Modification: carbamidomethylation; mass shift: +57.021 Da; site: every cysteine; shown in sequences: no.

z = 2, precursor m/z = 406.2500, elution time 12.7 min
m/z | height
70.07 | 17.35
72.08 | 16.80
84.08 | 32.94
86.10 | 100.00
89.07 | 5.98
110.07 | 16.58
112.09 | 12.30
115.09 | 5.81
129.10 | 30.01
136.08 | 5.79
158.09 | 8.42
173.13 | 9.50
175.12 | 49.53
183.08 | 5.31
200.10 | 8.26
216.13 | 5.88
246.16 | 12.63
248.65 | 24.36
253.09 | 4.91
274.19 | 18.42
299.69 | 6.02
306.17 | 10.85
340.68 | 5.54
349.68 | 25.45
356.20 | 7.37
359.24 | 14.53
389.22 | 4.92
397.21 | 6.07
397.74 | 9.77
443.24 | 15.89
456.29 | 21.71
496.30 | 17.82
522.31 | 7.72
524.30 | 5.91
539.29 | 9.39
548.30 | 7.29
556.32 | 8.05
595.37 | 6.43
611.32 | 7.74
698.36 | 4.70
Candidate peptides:
- AQRPALR 0.99
Precursor error: +3.7 ppm
Bond coverage: 5 of 6
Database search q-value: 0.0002
Stretches of unproven order: A1-Q2
Annotation:
m/z 175.12: y1 +R
m/z 359.24: y3 +AL
m/z 456.29: y4 +P
m/z 200.10: b2 +AQ
m/z 356.20: b3 +R
m/z 524.30: b5 +PA
m/z 158.09: y1-17
m/z 595.37: y5-17
m/z 183.08: b2-17
m/z 496.30: a5
m/z 397.74: p-17^2
m/z 70.07: immonium P
m/z 86.10: immonium L/I
m/z 112.09: immonium R-17

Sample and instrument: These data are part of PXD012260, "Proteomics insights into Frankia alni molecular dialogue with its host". The sample comes from Frankia alni ACN14a. Sample conditions: strain: ACN14a. Proteolytic enzyme: trypsin. Instrument of acquisition: Q Exactive.